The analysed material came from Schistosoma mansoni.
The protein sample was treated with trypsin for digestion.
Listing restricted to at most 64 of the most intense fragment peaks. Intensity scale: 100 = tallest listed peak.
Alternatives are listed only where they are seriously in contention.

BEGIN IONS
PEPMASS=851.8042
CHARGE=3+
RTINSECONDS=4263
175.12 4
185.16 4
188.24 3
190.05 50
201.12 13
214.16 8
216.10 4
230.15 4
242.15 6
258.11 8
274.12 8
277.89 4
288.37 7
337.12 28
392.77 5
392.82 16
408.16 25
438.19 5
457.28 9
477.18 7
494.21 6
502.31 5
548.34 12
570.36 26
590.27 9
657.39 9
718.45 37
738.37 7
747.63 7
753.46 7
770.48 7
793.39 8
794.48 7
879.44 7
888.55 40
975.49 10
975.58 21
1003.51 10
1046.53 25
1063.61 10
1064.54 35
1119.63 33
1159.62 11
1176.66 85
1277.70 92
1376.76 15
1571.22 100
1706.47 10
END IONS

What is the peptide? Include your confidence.
  (+42.01)-M(+15.99)FASLKGLSAIVTGGSSGLGLATTKK - high, 99%

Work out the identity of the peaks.
1277.70 is y14+, 1176.66 is y13+, 190.05 is b1+, 888.55 is y9+, 718.45 is y7+, 1064.54 is b10+, 1119.63 is y12+, 337.12 is b2+, 408.16 is b3+, 1046.53 is b10-H2O+, 975.58 is y10+, 1376.76 is y15+, 201.12 is internal SL, 548.34 is y5+, 1159.62 is b11-H2O+, 975.49 is b9-H2O+, 590.27 is b5-H2O+, 793.39 is b7+, 477.18 is b4-H2O+, 242.15 is internal GLA, 230.15 is y4-H2O++, 216.10 is internal TGG

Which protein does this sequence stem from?
3-hydroxyacyl-CoA dehydrogenase (A0A3Q0KPR5), residues 1 to 26 (other genes whose proteins hold it: 1).

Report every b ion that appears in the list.
b1, b2, b3, b7 and b10.

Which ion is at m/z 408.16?
Ion: b3+. m/z: 408.16. Corresponds to the first 3 residues (MFA), charge 1+.

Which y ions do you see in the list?
y5, y7, y9, y10, y12, y13, y14 and y15.